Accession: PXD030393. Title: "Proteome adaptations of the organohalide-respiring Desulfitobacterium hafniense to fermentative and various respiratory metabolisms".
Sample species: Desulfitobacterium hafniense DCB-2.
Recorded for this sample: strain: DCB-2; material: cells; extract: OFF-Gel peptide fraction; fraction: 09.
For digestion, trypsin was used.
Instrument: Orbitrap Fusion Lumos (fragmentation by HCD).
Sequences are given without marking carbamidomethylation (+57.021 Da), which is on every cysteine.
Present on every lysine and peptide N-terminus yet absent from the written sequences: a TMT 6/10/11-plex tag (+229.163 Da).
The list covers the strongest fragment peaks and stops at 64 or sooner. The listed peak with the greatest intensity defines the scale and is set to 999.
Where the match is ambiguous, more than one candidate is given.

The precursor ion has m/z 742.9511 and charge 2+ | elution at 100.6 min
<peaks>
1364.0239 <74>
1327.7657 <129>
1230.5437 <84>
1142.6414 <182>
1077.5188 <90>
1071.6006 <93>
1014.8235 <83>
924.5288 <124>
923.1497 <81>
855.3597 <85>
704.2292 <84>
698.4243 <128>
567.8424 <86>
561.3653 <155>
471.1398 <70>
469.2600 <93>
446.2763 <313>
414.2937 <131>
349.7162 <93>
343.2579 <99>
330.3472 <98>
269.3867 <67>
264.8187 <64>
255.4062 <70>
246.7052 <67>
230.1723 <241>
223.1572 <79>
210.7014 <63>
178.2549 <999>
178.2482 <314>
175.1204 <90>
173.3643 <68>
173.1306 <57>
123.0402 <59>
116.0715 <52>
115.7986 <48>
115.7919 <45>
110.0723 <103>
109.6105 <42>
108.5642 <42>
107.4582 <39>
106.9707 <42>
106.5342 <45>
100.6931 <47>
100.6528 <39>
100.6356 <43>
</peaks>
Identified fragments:
175.1204  y1+ +R
446.2763  y4+ +ASI
924.5288  y8+
1071.6006  y9+ +F
1142.6414  y10+ +A
343.2579  b1+ +I
414.2937  b2+ +A
561.3653  b3+ +F
698.4243  b4+ +H
469.2600  AFHL internal
110.0723  imm. H
230.1723  intact tag
Interpretation: IAFHLLDASIR 99%
Monoisotopic mass: 1483.8714 Da
Precursor error: +10.9 ppm
Share of listed intensity explained: 34%
Bonds covered: 6 of 10
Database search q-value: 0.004
Source protein: Nicotinate-nucleotide--dimethylbenzimidazole phosphoribosyltransferase (cobT, B8G2F3)
Location: 341-351
Precursor neutral mass: 1483.888 Da
Order not fixed by the main ion series: L5-D7, A8-I10